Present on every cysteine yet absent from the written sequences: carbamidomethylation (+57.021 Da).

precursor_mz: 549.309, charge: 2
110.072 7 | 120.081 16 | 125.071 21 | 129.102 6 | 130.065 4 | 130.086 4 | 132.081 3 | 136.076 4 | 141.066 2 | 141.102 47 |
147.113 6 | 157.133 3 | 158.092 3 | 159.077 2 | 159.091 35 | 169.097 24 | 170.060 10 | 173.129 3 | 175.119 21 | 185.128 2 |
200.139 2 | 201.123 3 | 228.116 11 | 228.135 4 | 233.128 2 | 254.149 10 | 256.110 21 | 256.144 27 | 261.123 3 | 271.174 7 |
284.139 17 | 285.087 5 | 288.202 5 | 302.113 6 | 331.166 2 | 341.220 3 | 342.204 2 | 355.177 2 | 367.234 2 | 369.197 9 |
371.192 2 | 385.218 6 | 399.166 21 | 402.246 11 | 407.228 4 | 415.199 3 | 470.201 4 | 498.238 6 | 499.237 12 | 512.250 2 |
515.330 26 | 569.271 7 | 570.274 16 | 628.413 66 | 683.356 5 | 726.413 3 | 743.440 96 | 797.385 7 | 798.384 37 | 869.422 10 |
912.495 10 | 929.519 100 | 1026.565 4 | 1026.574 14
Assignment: APWDLLNLR
ID confidence: 99%
Close rivals: none
Formula: C51H80N14O13
Backbone bonds with an ion: 8 of 8
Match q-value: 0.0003
From protein: Tyrosine--tRNA ligase (LOC126913064, A0A2H1V1Y3)
Species: Spodoptera frugiperda
Neutral mass: 1096.603 Da
What each peak is: {"141.102": "a2", "158.092": "y1-NH3", "159.091": "W immonium", "169.097": "b2", "175.119": "y1", "200.139": "int(LN-CO)", "228.135": "int(LN)", "256.144": "int(PW-CO)", "271.174": "y2-NH3", "284.139": "int(PW)", "288.202": "y2", "302.113": "int(WD)", "341.220": "int(LLN)", "342.204": "int(DLL)", "355.177": "b3", "385.218": "y3-NH3", "399.166": "int(PWD)", "402.246": "y3", "415.199": "int(WDL)", "470.201": "b4", "512.250": "int(PWDL)", "515.330": "y4", "628.413": "y5", "726.413": "y6-NH3", "743.440": "y6", "912.495": "y7-NH3", "929.519": "y7", "1026.574": "y8"}

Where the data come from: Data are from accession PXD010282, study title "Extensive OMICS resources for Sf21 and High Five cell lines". The study's record names Spodoptera frugiperda and Trichoplusia ni. The sample: strain: Sf21; material: cells; extract: tryptic peptides, high pH reversed-phase prefractionated; method: MaxQuant Andromeda peak list, HCD FTMS. Enzyme: trypsin. The peak lists were processed by MaxQuant, which moves fragments of known charge to their 1+ m/z.